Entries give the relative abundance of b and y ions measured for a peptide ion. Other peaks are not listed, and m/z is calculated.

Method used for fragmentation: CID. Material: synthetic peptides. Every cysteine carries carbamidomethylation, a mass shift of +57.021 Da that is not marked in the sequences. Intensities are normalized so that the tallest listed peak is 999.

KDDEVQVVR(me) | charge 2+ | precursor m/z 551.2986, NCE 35
189.135	110	y1
244.129	100	b2
288.203	80	y2
359.156	170	b3
387.271	130	y3
407.701	10	b7^2+
429.738	70	y7^2+
457.235	230	b8^2+
488.199	50	b4
515.330	450	y4
587.267	120	b5
614.398	340	y5
715.326	40	b6
743.441	340	y6
814.394	40	b7
858.468	599	y7
913.463	150	b8
973.495	999	y8

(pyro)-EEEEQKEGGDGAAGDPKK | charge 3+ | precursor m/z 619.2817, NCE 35
241.082	160	b2
244.147	70	y4^2+
272.658	10	y5^2+
275.208	20	y2
308.177	100	y6^2+
343.695	30	y7^2+
370.124	120	b3
372.261	999	y3
429.719	40	y9^2+
458.230	40	y10^2+
471.196	130	b8^2+
487.287	260	y4
499.167	140	b4
499.707	30	b9^2+
544.309	589	y5
551.262	60	y12^2+
557.220	70	b10^2+
585.731	200	b11^2+
627.226	60	b5
656.768	30	b13^2+
679.339	180	y14^2+
686.383	110	y7
742.792	10	b15^2+
743.405	230	y8
755.321	40	b6
791.319	20	b16^2+
808.382	40	y16^2+
855.366	50	b17^2+
858.432	130	y9
884.363	100	b7
915.453	10	y10
941.385	40	b8
972.474	20	y11
998.406	20	b9
1101.517	20	y12
1113.433	110	b10
1170.455	90	b11
1241.492	50	b12
1484.577	20	b15

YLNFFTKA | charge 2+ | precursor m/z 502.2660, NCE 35
218.150	48	y2
277.155	290	b2
319.198	81	y3
364.192	32	y6^2+
391.198	129	b3
420.734	16	y7^2+
457.742	177	b7^2+
466.266	193	y4
538.266	97	b4
613.334	177	y5
685.334	64	b5
727.377	999	y6
786.382	113	b6
840.461	32	y7
914.477	16	b7

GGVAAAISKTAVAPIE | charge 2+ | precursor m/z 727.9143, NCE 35
261.145	20	y2
356.193	20	b5
358.197	400	y3
427.230	40	b6
428.748	30	b10^2+
429.234	659	y4
464.267	20	b11^2+
513.801	20	b12^2+
514.803	20	y10^2+
528.303	80	y5
540.314	80	b7
549.319	30	b13^2+
550.322	10	y11^2+
585.840	20	y12^2+
597.846	80	b14^2+
599.340	80	y6
621.359	20	y13^2+
627.346	110	b8
654.388	140	b15^2+
670.893	100	y14^2+
699.404	160	y15^2+
700.388	150	y7
755.441	40	b9
828.483	80	y8
856.489	70	b10
915.515	100	y9
927.526	150	b11
1026.594	999	b12
1028.599	70	y10
1097.631	669	b13
1099.636	50	y11
1194.684	20	b14

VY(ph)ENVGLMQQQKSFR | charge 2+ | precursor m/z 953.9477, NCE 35
322.187	50	y2
343.105	90	b2
409.219	180	y3
472.148	90	b3
526.769	10	y8^2+
537.314	120	y4
583.311	10	y9^2+
586.191	210	b4
611.822	70	y10^2+
661.356	50	y11^2+
665.373	150	y5
685.259	180	b5
718.377	260	y12^2+
742.281	40	b6
782.899	260	y13^2+
793.432	240	y6
855.365	110	b7
921.490	340	y7
986.405	50	b8
1052.531	529	y8
1114.464	40	b9
1165.615	140	y9
1222.636	999	y10
1242.522	30	b10
1321.704	140	y11
1370.581	40	b11
1435.747	70	y12
1498.676	30	b12
1564.790	10	y13
1732.776	30	b14

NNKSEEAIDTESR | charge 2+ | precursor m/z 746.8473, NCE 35
262.151	190	y2
357.188	420	b3
391.194	120	y3
444.220	130	b4
492.241	430	y4
525.241	20	y9^2+
573.263	110	b5
607.268	979	y5
632.804	40	y11^2+
659.792	30	b12^2+
689.826	999	y12^2+
702.305	390	b6
720.352	689	y6
773.342	170	b7
791.389	579	y7
886.427	509	b8
920.432	390	y8
1001.453	270	b9
1049.475	440	y9
1102.501	90	b10
1136.507	879	y10
1231.544	70	b11
1318.576	10	b12